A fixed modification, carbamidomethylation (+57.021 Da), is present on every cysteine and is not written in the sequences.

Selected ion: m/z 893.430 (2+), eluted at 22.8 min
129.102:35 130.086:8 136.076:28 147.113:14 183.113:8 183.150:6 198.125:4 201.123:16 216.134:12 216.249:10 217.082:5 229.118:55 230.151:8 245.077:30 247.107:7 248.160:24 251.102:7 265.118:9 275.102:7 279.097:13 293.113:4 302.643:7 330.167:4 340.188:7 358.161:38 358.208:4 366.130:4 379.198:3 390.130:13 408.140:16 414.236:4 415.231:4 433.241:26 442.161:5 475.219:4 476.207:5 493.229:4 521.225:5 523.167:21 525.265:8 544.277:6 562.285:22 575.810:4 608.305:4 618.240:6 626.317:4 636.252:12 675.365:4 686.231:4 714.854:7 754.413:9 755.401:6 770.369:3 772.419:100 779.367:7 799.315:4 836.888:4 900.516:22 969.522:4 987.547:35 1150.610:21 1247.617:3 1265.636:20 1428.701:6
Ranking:
1) IDEYDYSKPIEGQTK [near certain, 99%]
Explained intensity: 91% | Cleavages seen: 13 of 14 | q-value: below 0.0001 | Neutral mass: 1784.845 Da
Peak identities: 129.10 y1-18, 130.09 y1-17, 136.08 Y immonium, 147.11 y1, 198.13 int SK-18, 201.12 a2, 216.13 int SK, 217.08 int DE-28, 229.12 b2, 230.15 y2-18, 245.08 int DE, 248.16 y2, 251.10 int YS, 265.12 int EY-28, 275.10 int EY-18, 279.10 int YD, 293.11 int EY, 330.17 a3, 340.19 int PIE, 358.16 b3, 358.21 y3-18, 366.13 int DYS, 379.20 int YSK, 390.13 int DEY-18, 408.14 int DEY, 415.23 y4-18, 433.24 y4, 442.16 int YDY, 493.23 a4, 521.23 b4, 523.17 int DEYD, 525.27 int PIEGQ, 544.28 y5-18, 562.29 y5, 575.81 y10^2, 618.24 b5-18, 626.32 int PIEGQT, 636.25 b5, 675.37 y6, 714.85 y12^2, 754.41 y7-18, 755.40 y7-17, 770.37 y13-18^2, 772.42 y7, 799.32 b6, 836.89 y14^2, 900.52 y8, 987.55 y9, 1150.61 y10, 1247.62 y11-18, 1265.64 y11, 1428.70 y12

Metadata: Source organism: Echinococcus multilocularis. The sample: material: metacestode vesicle tissue; method: nanoLC C18, Q Exactive, data-dependent label-free. Cleavage enzyme: trypsin. Spectra were acquired by HCD fragmentation.